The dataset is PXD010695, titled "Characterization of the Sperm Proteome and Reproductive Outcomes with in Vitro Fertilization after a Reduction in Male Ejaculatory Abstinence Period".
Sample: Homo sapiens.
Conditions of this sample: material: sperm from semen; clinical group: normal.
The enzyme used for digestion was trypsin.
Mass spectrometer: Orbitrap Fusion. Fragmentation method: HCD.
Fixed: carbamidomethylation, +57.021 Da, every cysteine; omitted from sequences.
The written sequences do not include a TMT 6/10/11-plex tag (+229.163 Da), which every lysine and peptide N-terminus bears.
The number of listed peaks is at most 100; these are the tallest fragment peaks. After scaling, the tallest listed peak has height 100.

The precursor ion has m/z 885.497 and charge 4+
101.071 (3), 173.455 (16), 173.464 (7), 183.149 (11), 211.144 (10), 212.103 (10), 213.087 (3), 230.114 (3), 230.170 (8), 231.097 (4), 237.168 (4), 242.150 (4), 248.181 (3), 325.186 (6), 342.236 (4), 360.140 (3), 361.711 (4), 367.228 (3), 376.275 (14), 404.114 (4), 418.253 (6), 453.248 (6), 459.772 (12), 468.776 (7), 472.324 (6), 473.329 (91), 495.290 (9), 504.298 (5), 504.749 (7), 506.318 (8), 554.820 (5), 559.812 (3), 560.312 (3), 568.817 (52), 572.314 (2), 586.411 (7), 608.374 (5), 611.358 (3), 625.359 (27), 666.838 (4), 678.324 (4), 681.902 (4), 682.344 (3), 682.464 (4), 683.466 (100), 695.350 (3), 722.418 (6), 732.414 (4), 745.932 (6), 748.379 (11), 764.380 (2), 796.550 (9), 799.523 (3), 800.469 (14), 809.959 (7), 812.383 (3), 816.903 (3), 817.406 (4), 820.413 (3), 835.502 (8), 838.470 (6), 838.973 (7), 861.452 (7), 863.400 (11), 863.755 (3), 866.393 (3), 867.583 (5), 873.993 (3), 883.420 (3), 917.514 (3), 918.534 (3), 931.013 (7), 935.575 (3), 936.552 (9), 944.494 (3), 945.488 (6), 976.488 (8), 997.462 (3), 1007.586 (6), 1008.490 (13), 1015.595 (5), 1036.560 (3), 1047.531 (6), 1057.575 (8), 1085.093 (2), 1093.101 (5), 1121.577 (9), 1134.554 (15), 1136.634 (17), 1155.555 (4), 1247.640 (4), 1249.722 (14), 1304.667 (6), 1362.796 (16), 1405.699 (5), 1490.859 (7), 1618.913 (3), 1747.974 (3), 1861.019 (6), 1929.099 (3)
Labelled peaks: imm Q = 101.071, LP-28 internal = 183.149, LP internal = 211.144, NP internal = 212.103, TE-18 internal = 213.087, QT internal = 230.114, cleaved tag = 230.170, TE internal = 231.097, y2^2+ = 237.168, LQ internal = 242.150, PNL internal = 325.186, y4^2+ = 342.236, TEE internal = 360.140, b5^2+ = 361.711, b1 = 367.228, y1 = 376.275, b6^2+ = 418.253, PNLQ internal = 453.248, b7-18^2+ = 459.772, b7^2+ = 468.776, y2 = 473.329, b8-18^2+ = 495.290, b8^2+ = 504.298, y8-17^2+ = 554.820, b9-18^2+ = 559.812, b9-17^2+ = 560.312, b9^2+ = 568.817, y3 = 586.411, b4 = 608.374, b10^2+ = 625.359, b11^2+ = 681.902, y4 = 683.466, b5 = 722.418, b12^2+ = 745.932, y5 = 796.550, b13^2+ = 809.959, b6 = 835.502, b14^2+ = 838.470, b14^2+ isotope = 838.973, y6 = 867.583, b15^2+ = 873.993, b7-18 = 918.534, b16^2+ = 931.013, b7 = 936.552, b8 = 1007.586, b18^2+ = 1036.560, b19^2+ = 1093.101, b9 = 1136.634, b10 = 1249.722, b11 = 1362.796, b12 = 1490.859, b13 = 1618.913, b16 = 1861.019
Suggested sequence: HGLANLTAELLQQGANPNLQTEEALPLPK [99%]
Modifications: only the fixed ones | Bonds covered: 22 of 28 | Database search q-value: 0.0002 | Neutral mass: 3537.959 Da | Stretches of unproven order: G2-A4, P17-N18, Q20-E23